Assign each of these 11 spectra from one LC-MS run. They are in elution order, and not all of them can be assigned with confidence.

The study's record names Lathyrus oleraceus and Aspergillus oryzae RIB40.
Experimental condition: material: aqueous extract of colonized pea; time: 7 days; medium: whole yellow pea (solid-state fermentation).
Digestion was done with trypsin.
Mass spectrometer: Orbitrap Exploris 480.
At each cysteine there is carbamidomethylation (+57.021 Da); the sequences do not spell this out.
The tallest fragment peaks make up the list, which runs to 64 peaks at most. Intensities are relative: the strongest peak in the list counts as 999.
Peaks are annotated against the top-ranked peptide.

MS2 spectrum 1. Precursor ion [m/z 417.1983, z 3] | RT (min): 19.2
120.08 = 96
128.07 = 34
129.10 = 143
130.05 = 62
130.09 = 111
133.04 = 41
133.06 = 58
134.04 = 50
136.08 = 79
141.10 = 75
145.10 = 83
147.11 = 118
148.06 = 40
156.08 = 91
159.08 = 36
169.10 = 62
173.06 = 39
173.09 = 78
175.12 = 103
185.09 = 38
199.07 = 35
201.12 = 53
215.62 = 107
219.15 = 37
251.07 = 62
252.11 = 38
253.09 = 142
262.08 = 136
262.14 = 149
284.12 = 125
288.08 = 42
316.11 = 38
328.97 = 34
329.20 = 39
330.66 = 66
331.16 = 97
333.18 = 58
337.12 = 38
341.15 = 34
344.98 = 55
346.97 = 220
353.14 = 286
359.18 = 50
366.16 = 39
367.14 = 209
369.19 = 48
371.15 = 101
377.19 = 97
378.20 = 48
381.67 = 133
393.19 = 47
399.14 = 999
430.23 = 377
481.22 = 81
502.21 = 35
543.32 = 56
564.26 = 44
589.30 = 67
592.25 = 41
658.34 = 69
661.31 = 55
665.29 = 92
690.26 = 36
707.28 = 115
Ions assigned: 147.11 y1 +K | 262.14 y2 +D | 333.18 y3 +A | 430.23 y4 +P | 215.62 y4^2+ | 543.32 y5 +L | 658.34 y6 +D | 253.09 b2 +N(deam)H | 367.14 b3 +N | 592.25 b5 +PQ | 707.28 b6 +D | 129.10 y1-H2O | 130.09 y1-NH3 | 690.26 b6-NH3 | 564.26 a5 | 284.12 int PAD | 341.15 int PQD
Peptide call: N(deam)HNPQDLPADK
Confidence: very likely, 85%
Lower-ranked matches: NHN(deam)PQDLPADK (long shot, 10%)
The fragments leave the site open.

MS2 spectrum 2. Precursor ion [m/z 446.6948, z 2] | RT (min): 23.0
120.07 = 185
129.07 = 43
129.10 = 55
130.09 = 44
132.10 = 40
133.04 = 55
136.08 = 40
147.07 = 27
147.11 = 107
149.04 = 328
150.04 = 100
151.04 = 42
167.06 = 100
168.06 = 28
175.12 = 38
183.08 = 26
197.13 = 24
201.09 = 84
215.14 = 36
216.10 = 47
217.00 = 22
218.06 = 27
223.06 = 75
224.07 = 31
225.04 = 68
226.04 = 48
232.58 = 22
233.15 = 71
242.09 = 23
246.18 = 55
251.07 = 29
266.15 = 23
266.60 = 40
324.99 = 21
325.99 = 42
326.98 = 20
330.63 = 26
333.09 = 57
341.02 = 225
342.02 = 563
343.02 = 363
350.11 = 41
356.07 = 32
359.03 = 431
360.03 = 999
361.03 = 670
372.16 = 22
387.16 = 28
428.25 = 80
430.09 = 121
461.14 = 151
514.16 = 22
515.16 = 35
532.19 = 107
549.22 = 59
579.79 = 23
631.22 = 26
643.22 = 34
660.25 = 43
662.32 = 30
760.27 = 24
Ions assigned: 120.07 y1 +T | 233.15 y2 +L | 218.06 b2 +CG | 333.09 b3 +D | 461.14 b4 +Q | 532.19 b5 +A | 660.25 b6 +Q | 215.14 y2-H2O | 515.16 b5-NH3 | 643.22 b6-NH3 | 133.04 a1
Peptide call: CGDQAQLT
Confidence: very likely, 85%
Lower-ranked matches: something else (long shot, 15%)

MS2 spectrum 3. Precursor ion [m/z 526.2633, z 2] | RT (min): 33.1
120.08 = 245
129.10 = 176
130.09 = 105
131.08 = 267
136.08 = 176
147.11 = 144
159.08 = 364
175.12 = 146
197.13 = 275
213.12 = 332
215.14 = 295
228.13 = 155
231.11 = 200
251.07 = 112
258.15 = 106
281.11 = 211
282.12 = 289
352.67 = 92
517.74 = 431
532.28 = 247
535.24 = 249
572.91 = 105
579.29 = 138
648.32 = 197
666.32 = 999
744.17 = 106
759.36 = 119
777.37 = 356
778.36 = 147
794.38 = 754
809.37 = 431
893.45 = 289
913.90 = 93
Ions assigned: 175.12 y1 +R | 579.29 y4 +DVW(kyn) | 666.32 y5 +S | 794.38 y6 +Q | 893.45 y7 +V | 159.08 b2 +SA | 258.15 b3 +V | 131.08 a2 | 517.74 parent-NH3^2+ | 228.13 int VQ
Peptide call: SAVQSDVW(kyn)R
Confidence: very likely, 85%
Lower-ranked matches: something else (long shot, 15%)

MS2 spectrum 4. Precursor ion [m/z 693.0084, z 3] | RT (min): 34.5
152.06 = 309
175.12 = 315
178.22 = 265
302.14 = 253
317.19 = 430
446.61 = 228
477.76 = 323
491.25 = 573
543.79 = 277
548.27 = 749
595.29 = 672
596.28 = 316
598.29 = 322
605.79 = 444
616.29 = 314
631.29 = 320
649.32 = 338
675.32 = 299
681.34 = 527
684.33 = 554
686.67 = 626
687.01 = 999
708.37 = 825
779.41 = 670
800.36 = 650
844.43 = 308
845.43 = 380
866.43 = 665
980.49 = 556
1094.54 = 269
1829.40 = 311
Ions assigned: 175.12 y1 +R | 317.19 y3 +AA | 595.29 y5 +YD | 708.37 y6 +I | 779.41 y7 +A | 866.43 y8 +S | 980.49 y9 +N | 1094.54 y10 +N | 616.29 y11^2+ +H | 844.43 b8 | 491.25 b9^2+ +H | 548.27 b10^2+ +N | 684.33 b13^2+ +NSA | 596.28 b11-H2O^2+ | 675.32 b13-H2O^2+ | 686.67 parent-NH3^3+ | 687.01 parent-NH3^3+ isotope | 845.43 b8 isotope
Peptide call: TGFVRPADHNNSAIYDAAR isolated at M+2
Confidence: near certain, 99%

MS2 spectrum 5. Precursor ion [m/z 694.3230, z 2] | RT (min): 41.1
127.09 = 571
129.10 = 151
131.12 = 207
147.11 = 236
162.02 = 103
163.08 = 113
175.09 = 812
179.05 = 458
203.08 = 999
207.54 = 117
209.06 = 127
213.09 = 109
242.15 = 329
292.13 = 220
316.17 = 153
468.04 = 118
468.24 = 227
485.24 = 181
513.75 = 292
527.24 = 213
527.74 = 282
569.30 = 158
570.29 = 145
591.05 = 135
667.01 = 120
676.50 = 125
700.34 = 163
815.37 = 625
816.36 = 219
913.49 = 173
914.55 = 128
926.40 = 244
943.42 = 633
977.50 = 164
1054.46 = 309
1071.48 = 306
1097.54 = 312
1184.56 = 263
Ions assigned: 147.11 y1 +K | 468.24 y4 +GYT | 569.30 y5 +T | 700.34 y6 +M | 815.37 y7 +D | 943.42 y8 +Q | 1071.48 y9 +Q | 1184.56 y10 +L | 203.08 b2 +AM | 316.17 b3 +L | 129.10 y1-H2O | 926.40 y8-NH3 | 1054.46 y9-NH3 | 527.24 y9-H2O^2+ | 527.74 y9-NH3^2+ | 175.09 a2 | 242.15 int LQ
Peptide call: AMLQQDMTGYTK isolated at M+1
Confidence: near certain, 99%

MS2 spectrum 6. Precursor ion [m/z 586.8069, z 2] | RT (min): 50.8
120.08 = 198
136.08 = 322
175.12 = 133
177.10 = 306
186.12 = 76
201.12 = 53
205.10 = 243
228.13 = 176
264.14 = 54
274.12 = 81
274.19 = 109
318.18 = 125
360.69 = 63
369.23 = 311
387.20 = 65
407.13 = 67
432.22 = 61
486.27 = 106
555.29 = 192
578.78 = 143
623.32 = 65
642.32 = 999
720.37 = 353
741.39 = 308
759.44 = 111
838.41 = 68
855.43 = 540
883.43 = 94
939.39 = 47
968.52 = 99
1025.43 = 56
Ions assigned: 369.23 y3 +PRP | 555.29 y5 +GE | 642.32 y6 +S | 741.39 y7 +V | 855.43 y8 +N | 968.52 y9 +L | 205.10 b2 +GF | 318.18 b3 +L | 432.22 b4 +N | 838.41 y8-NH3 | 883.43 b9-H2O | 177.10 a2 | 228.13 int LN | 120.08 Imm-F
Peptide call: GFLNVSGEPRP
Confidence: near certain, 99%

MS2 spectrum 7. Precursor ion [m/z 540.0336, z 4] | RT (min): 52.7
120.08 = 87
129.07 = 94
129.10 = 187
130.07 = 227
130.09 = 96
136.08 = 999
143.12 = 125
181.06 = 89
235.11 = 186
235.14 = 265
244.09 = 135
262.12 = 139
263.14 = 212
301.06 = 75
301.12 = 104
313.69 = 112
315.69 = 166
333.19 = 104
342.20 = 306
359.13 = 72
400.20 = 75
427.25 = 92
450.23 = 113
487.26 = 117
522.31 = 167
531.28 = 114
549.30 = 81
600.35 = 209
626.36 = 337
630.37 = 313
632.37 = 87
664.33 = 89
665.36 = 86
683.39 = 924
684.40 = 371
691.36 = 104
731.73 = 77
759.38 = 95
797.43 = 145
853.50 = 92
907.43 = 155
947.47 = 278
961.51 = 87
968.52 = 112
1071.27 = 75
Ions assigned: 626.36 y5 | 313.69 y5^2+ | 683.39 y6 +G | 342.20 y6^2+ | 853.50 y8 +GI | 427.25 y8^2+ | 968.52 y9 +D | 691.36 y13^2+ | 797.43 y15^2+ +LV | 263.14 b2 +YV | 947.47 b8 | 129.10 y1-H2O | 130.09 y1-NH3 | 333.19 y6-H2O^2+ | 235.14 a2 | 244.09 int QD | 400.20 int VYH | 136.08 Imm-Y
Peptide call: YVYHLVDGLQDGIGPERPK isolated at M+1
Confidence: very likely, 90%

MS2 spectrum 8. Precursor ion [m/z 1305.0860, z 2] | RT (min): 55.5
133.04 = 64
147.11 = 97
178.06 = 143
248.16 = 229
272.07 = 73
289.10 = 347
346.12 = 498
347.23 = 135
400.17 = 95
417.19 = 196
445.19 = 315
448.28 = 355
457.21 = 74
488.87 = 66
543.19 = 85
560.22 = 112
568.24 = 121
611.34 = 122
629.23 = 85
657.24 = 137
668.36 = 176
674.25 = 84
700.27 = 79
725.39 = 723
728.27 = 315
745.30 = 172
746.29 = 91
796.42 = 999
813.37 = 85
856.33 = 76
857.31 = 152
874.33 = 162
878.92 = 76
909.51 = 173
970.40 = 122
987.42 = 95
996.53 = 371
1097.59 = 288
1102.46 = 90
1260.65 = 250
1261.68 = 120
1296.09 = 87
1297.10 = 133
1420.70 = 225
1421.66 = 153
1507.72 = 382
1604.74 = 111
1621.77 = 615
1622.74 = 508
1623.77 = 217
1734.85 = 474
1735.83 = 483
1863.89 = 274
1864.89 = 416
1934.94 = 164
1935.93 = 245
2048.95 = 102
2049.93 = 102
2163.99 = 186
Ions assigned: 147.11 y1 +K | 248.16 y2 +T | 347.23 y3 +V | 448.28 y4 +T | 611.34 y5 +Y | 668.36 y6 +G | 725.39 y7 +G | 796.42 y8 +A | 909.51 y9 +I | 996.53 y10 +S | 1097.59 y11 +T | 1260.65 y12 +Y | 1420.70 y13 +C | 1507.72 y14 +S | 1621.77 y15 +N | 1734.85 y16 +L | 1863.89 y17 +E | 1934.94 y18 +A | 2048.95 y19 +N | 2163.99 y20 +D | 289.10 b2 +CQ | 346.12 b3 +G | 445.19 b4 +V | 560.22 b5 +D | 674.25 b6 +N | 745.30 b7 +A | 874.33 b8 +E | 987.42 b9 +L | 1604.74 y15-NH3 | 272.07 b2-NH3 | 543.19 b5-NH3 | 657.24 b6-NH3 | 728.27 b7-NH3 | 856.33 b8-H2O | 857.31 b8-NH3 | 970.40 b9-NH3 | 133.04 a1 | 417.19 a4 | 1296.09 parent-NH3^2+ | 1864.89 y17 isotope | 1935.93 y18 isotope
Peptide call: CQGVDNAELNSCYTSIAGGYTVTK isolated at M+1
Confidence: near certain, 99%

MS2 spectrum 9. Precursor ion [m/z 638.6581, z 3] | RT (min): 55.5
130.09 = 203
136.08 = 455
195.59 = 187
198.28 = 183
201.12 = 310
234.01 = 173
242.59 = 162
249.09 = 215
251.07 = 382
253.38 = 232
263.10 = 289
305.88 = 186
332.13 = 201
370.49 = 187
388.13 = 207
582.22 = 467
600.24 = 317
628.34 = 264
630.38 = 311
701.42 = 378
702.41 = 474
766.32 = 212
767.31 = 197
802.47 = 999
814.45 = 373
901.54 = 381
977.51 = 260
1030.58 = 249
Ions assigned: 630.38 y6 | 701.42 y7 +A | 802.47 y8 +T | 901.54 y9 +V | 1030.58 y10 +E | 249.09 b2 +TM(ox) | 600.24 b5 +TYS | 130.09 y1-NH3 | 332.13 b3-H2O | 582.22 b5-H2O | 201.12 int VT | 136.08 Imm-Y
Peptide call: TM(ox)TYSPSVEVTADVAVVK isolated at M+1
Confidence: very likely, 90%

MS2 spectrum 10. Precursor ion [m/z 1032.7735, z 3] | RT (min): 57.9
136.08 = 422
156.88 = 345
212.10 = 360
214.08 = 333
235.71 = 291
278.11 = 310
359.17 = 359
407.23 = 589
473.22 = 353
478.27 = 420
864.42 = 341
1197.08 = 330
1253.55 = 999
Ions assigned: 407.23 y3 +PYK | 478.27 y4 +A | 1253.55 y12 | 278.11 b2 +YN | 359.17 b3-H2O | 212.10 int NP | 473.22 int PNFN | 136.08 Imm-Y
Peptide call: YNVM(ox)ANPDANTPNFNYGGNGGSWCAPYK isolated at M+1
Confidence: toss-up, 50%
Lower-ranked matches: something else (toss-up, 50%)

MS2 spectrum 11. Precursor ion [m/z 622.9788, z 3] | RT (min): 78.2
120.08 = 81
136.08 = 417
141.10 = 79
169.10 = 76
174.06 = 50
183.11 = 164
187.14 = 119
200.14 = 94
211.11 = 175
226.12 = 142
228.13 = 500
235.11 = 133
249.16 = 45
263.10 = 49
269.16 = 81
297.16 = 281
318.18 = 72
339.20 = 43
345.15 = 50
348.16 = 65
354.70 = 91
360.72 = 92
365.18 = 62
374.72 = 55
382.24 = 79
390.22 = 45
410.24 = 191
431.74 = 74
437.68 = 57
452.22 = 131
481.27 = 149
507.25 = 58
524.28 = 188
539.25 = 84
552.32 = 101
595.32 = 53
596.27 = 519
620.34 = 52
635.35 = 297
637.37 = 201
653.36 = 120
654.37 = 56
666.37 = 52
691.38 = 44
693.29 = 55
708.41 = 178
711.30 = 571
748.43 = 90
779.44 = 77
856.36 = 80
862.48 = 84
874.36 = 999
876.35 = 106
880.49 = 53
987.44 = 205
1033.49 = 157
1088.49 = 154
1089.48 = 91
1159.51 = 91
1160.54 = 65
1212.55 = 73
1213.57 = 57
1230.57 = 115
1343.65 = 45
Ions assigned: 365.18 y2 +W(diox)K | 452.22 y3 +S | 539.25 y4 +S | 596.27 y5 +G | 711.30 y6 +D | 874.36 y7 +Y | 437.68 y7^2+ | 987.44 y8 +I | 1088.49 y9 +T | 1159.51 y10 +A | 1230.57 y11 +A | 1343.65 y12 +I | 228.13 b2 +LN | 524.28 b6 | 637.37 b7 +I | 708.41 b8 +A | 779.44 b9 +A | 880.49 b10 +T | 348.16 y2-NH3 | 693.29 y6-H2O | 856.36 y7-H2O | 1212.55 y11-H2O | 211.11 b2-NH3 | 507.25 b6-NH3 | 620.34 b7-NH3 | 691.38 b8-NH3 | 862.48 b10-H2O | 200.14 a2 | 141.10 int PA-CO | 169.10 int PA | 226.12 int PAG | 297.16 int PAGA | 410.24 int PAGAI | 481.27 int PAGAIA | 136.08 Imm-Y
Peptide call: LNPAGAIAATIYDGSSW(diox)K
Confidence: very likely, 90%